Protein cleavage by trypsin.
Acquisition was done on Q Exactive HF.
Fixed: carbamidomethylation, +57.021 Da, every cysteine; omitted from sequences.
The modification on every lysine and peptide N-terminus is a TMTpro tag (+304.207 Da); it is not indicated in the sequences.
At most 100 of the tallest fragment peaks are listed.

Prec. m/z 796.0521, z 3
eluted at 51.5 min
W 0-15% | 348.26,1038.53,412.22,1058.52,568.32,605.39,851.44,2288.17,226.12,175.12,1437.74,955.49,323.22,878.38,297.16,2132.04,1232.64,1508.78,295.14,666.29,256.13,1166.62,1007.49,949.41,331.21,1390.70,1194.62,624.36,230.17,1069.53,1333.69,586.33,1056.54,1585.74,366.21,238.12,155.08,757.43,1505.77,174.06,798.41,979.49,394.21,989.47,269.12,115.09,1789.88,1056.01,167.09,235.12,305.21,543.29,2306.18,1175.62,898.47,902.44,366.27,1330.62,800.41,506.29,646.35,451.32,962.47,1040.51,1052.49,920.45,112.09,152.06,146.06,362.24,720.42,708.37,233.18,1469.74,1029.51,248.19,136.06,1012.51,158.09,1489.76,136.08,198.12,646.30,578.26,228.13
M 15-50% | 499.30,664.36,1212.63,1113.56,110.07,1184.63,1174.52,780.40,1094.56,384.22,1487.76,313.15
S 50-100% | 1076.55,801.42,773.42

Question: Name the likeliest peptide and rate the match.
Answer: GSGTGHPGTGVPQAPDS(ph)PAGVR - firm, 99%

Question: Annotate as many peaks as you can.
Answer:
ion	m/z
y1 +R	175.12
y3 +GV	331.21
y5 +PA	499.30
y6 +S(ph)	666.29
y8 +PD	878.38
y9 +A	949.41
y11 +PQ	1174.52
y13 +GV	1330.62
y16 +PGT	1585.74
b1 +G	362.24
b3 +SG	506.29
b5 +TG	664.36
b6 +H	801.42
b7 +P	898.47
b8 +G	955.49
b9 +T	1056.54
b10 +G	1113.56
b11 +V	1212.63
b13 +PQ	1437.74
b14 +A	1508.78
y1-NH3	158.09
y6-H3PO4	568.32
y8-H3PO4	780.40
y9-H3PO4	851.44
y10-H3PO4	979.49
y11-H3PO4	1076.55
y12-H3PO4	1175.62
y13-H3PO4	1232.64
y14-H3PO4	1333.69
y15-H3PO4	1390.70
y16-H3PO4	1487.76
b5-H2O	646.35
b9-H2O	1038.53
b11-H2O	1194.62
b17-H3PO4	1789.88
a6	773.42
a11	1184.63
internal PG	155.08
internal PQ-CO	198.12
internal PQ	226.12
internal AGV	228.13
internal HP	235.12
internal PGT-H2O	238.12
internal PGT	256.13
internal PQA	297.16
internal PGTG	313.15
internal PQAP	394.21
internal PGTGV	412.22
H immonium	110.07
R-NH3 immonium	112.09
tag ion	305.21

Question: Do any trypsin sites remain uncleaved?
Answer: No.

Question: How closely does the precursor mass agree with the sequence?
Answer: Error in ppm: -2.3 (calculated m/z 796.0539).

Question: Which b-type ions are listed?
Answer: b1, b3, b5, b6, b7, b8, b9, b10, b11, b13 and b14.

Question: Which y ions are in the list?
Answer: y1, y3, y5, y6, y8, y9, y11, y13 and y16.